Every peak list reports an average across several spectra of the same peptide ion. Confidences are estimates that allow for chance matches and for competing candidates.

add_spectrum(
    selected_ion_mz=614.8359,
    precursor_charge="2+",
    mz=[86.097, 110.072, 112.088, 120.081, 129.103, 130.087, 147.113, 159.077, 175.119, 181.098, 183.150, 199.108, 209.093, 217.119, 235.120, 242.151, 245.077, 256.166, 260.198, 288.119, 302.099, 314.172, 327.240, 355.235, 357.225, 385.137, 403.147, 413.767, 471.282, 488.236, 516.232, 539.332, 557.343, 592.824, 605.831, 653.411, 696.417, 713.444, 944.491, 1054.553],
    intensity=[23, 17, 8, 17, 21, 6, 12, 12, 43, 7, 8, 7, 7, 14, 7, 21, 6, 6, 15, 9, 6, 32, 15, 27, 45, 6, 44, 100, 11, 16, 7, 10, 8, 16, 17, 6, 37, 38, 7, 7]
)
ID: TGEDIPITARR
Certainty: secure, 99%
Other possibilities: -
Calculated monoisotopic mass: 1227.6571 Da | Cleavages seen: 5 of 10 | From protein: Integration host factor subunit alpha (ihfA, P0A6X7) | Protein positions: 67-77
Fragment annotation:
- 86.097: immonium L/I
- 112.088: immonium R-NH3
- 159.077: b2+
- 175.119: y1+
- 245.077: internal-ED
- 288.119: b3+
- 302.099: internal-GED
- 357.225: y6++
- 385.137: b4-H2O+
- 403.147: b4+
- 413.767: y7++
- 471.282: y8++
- 488.236: a5+
- 516.232: b5+
- 539.332: internal-PITAR
- 605.831: precursor-H2O++
- 696.417: y6-NH3+
- 713.444: y6+
- 1054.553: b10+

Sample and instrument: Sample organism: Escherichia coli. Fragmented by HCD.